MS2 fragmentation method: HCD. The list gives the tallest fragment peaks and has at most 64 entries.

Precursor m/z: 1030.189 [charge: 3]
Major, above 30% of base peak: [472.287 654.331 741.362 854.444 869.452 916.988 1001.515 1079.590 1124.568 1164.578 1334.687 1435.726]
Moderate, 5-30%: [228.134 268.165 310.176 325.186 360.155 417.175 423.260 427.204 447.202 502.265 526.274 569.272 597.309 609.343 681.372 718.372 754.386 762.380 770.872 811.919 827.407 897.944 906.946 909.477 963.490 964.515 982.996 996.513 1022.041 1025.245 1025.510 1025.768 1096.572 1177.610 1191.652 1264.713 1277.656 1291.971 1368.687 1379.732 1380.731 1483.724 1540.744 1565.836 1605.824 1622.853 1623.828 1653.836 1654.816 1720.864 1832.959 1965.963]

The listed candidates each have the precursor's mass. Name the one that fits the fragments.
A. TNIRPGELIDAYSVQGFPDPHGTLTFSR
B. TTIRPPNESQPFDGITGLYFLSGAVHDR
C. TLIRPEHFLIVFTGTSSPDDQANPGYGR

Choice B, TTIRPPNESQPFDGITGLYFLSGAVHDR. How many b and y ions match? 0 for A, 24 for B and 0 for C.

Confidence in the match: 0.99
Ion assignments: 427.204 -> y3; 526.274 -> y4; 597.309 -> y5; 654.331 -> y6; 741.362 -> y7; 854.444 -> y8; 1001.515 -> y9; 1164.578 -> y10; 1277.656 -> y11; 1334.687 -> y12; 1435.726 -> y13; 718.372 -> y13^2+; 1605.824 -> y15; 1720.864 -> y16; 982.996 -> y18^2+; 472.287 -> b4; 909.477 -> b8; 996.513 -> b9; 1124.568 -> b10; 1368.687 -> b12; 1483.724 -> b13; 1540.744 -> b14; 770.872 -> b14^2+; 827.407 -> b15^2+; 228.134 -> b4-17^2+; 325.186 -> b6-17^2+; 1096.572 -> a10; 360.155 -> PFD internal; 417.175 -> PFDG internal